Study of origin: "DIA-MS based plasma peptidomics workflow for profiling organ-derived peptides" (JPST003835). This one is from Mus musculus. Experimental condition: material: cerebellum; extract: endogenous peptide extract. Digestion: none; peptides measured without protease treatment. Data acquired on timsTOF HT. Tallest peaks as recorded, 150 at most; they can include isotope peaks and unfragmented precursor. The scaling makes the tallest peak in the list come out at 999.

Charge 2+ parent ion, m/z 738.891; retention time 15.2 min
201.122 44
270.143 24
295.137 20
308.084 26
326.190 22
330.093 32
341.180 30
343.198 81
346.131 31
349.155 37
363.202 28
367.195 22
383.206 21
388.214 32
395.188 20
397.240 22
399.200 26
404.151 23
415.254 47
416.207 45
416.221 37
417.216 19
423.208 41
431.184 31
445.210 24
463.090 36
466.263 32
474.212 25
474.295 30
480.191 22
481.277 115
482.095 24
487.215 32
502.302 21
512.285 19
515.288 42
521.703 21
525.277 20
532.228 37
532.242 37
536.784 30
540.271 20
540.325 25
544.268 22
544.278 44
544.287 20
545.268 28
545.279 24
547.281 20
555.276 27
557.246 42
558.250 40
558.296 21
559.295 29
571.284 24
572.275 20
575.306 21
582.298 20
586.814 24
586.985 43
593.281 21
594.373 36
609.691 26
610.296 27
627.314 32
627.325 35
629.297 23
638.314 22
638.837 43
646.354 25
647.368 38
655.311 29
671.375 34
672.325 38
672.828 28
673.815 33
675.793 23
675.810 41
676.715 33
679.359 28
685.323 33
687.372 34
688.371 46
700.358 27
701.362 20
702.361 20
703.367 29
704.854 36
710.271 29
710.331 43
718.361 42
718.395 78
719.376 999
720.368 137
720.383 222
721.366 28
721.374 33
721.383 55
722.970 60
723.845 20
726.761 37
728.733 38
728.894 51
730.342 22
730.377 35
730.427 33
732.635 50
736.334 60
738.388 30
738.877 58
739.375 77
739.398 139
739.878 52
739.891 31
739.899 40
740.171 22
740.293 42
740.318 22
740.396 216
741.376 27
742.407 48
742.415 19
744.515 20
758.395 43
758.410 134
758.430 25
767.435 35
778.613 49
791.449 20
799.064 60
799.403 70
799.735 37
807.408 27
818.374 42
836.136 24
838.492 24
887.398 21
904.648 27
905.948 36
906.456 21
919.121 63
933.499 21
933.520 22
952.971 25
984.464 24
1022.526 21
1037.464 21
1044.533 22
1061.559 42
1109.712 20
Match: ISSQQTIPPSAKYG
Estimated confidence: 0.90
Other candidates: nothing close
Mods: none | Molecular formula: C65H105N17O22 | Calculated monoisotopic mass: 1475.7620 Da | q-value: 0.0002 | From protein: Isocitrate dehydrogenase [NAD] subunit gamma 1, mitochondrial (Idh3g, P70404) | Taxon: Mus musculus | Order taken from the database: I1-S2, S3-Q4, T6-I7, S10-A11, K12-G14
Fragment ions: 367.195 = y3; 525.277 = y5; 719.376 = y7; 933.520 = y9; 1061.559 = y10; 638.837 = y12²⁺; 201.122 = b2; 416.207 = b4; 544.278 = b5; 758.410 = b7; 702.361 = y7-NH3; 1044.533 = y10-NH3; 586.814 = y11-NH3²⁺; 270.143 = b3-H2O; 627.314 = b6-H2O; 741.376 = b7-NH3; 1022.526 = b10-NH3; 730.377 = precursor-NH3²⁺; 343.198 = QTI internal; 363.202 = AKY internal; 445.210 = SQQT internal; 481.277 = PPSAK internal; 545.279 = b5 iso1; 720.383 = y7 iso1; 721.383 = y7 iso2